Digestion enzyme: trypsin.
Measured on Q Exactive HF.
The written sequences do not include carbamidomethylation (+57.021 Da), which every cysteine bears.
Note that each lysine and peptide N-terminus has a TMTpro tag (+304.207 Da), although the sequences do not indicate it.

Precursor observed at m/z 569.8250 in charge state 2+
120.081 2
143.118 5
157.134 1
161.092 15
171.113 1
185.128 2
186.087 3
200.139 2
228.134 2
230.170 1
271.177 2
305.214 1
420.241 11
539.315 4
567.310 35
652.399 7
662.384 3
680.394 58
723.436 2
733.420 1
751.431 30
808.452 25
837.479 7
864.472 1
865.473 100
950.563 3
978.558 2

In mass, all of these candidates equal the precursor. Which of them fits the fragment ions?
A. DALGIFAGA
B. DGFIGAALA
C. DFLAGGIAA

C: DFLAGGIAA. Counting the matched b and y ions gives 1 for A, 3 for B and 8 for C.

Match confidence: high
What each peak is:
161.092 → y(2) +AA
420.241 → b(1) +D
567.310 → b(2) +F
680.394 → b(3) +L
751.431 → b(4) +A
808.452 → b(5) +G
865.473 → b(6) +G
978.558 → b(7) +I
662.384 → b(3)-H2O
733.420 → b(4)-H2O
539.315 → a(2)
652.399 → a(3)
723.436 → a(4)
837.479 → a(6)
950.563 → a(7)
143.118 → internal GI-CO
157.134 → internal LA-CO
171.113 → internal GI
185.128 → internal LA
186.087 → internal AGG
228.134 → internal GGI
120.081 → Imm-F
305.214 → intact tag